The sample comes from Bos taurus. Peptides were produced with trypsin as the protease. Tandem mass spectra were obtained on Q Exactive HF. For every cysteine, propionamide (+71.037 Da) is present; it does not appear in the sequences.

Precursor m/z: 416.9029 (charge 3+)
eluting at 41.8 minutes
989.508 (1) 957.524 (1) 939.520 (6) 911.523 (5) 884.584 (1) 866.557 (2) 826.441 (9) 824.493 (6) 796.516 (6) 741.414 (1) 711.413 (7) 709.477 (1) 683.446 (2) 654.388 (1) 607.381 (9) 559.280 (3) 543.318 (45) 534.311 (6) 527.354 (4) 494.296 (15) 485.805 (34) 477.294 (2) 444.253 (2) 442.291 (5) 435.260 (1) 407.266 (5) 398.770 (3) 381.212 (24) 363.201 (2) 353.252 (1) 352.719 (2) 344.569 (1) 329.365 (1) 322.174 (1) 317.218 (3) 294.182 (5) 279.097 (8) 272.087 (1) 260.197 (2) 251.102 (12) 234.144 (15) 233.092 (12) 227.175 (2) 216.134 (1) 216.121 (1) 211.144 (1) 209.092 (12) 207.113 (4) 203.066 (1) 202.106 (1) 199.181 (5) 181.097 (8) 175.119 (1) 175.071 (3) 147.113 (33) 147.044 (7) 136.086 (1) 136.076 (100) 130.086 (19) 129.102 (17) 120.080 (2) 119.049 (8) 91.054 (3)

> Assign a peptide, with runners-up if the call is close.
YDSSLRPLGIK
Reliability: secure

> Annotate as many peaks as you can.
ion	m/z
y1	147.113
y2	260.197
y3	317.218
y5	527.354
y7(2+)	398.770
y8(2+)	442.291
y9(2+)	485.805
y10(2+)	543.318
b2	279.097
b9	989.508
y1-H2O	129.102
y1-NH3	130.086
y9-NH3(2+)	477.294
y10-H2O(2+)	534.311
a2	251.102
int. SS	175.071
int. DS	203.066
int. PL	211.144
int. SSLR	444.253
imm Y	136.076

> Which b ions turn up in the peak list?
b2 and b9.

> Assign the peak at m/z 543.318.
m/z 543.318 corresponds to y10(2+), i.e. the last 10 residues (DSSLRPLGIK), charge 2+.